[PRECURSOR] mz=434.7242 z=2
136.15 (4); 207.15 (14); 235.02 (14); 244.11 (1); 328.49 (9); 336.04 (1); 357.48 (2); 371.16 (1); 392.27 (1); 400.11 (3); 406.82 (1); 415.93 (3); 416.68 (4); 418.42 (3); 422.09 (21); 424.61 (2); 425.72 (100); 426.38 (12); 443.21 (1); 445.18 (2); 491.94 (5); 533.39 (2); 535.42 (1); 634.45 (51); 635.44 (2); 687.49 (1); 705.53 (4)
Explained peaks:
  418.42 y4
  533.39 y5 +D
  634.45 y6 +T
  705.53 y7 +A
  235.02 b2 +YA
  207.15 a2
  425.72 precursor-H2O^2
  635.44 y6+i
Proposed sequence: YATDTGIK [firm]
Mods: none; Formula: C38H61N9O14; Calculated mass: 867.4338 Da; Error: +0.1 ppm; Explained intensity: 72%; Residues whose order the peaks leave open: T5-K8

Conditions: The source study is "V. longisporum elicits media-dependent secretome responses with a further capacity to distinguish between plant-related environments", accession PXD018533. Sample from Verticillium longisporum. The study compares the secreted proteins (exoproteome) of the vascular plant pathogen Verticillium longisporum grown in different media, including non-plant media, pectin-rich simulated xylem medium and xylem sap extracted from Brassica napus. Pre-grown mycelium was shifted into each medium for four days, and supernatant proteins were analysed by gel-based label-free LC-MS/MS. Sample details: strain: Vl43; material: culture supernatant (exoproteome); medium: simulated xylem medium; time: 4 days in test medium after 4 days pre-culture. The digesting enzyme was trypsin. Measured on LTQ Orbitrap Velos (CID). Fragment masses are of low resolution, good to about 0.5 m/z.